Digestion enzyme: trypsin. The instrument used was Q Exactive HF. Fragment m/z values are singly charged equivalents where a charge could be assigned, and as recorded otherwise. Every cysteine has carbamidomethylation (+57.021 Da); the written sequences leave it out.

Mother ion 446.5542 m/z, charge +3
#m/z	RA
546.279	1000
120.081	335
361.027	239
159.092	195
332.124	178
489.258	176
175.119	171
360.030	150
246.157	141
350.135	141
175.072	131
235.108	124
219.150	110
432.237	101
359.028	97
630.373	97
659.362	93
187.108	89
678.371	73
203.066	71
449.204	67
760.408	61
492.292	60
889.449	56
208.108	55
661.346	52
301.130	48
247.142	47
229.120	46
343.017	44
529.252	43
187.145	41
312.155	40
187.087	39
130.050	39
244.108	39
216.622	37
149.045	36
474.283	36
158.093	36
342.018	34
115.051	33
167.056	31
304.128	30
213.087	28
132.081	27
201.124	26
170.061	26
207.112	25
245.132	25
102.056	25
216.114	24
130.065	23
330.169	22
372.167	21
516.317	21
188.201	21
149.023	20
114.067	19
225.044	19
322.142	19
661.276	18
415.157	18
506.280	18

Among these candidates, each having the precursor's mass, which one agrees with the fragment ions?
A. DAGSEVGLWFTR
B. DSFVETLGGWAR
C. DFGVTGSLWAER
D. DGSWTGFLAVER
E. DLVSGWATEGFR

It is B, DSFVETLGGWAR.

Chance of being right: 99%
Explained peaks: y(1) = 175.119, y(2) = 246.157, y(3) = 432.237, y(3)^2 = 216.622, y(4) = 489.258, y(4)^2 = 245.132, y(5) = 546.279, y(6) = 659.362, y(7) = 760.408, y(8) = 889.449, b(2) = 203.066, b(3) = 350.135, b(4) = 449.204, y(1)-NH3 = 158.093, y(3)-NH3^2 = 208.108, y(5)-NH3 = 529.252, b(3)-H2O = 332.124, a(2) = 175.072, a(3) = 322.142, internal GG = 115.051, internal VE-CO = 201.124, internal SF-CO = 207.112, internal GW-CO = 216.114, internal VE = 229.120, internal SF = 235.108, internal GW = 244.108, internal GGW = 301.130, internal VET-H2O = 312.155, internal VET = 330.169, internal GGWA = 372.167, imm(E) = 102.056, imm(F) = 120.081, imm(W) = 159.092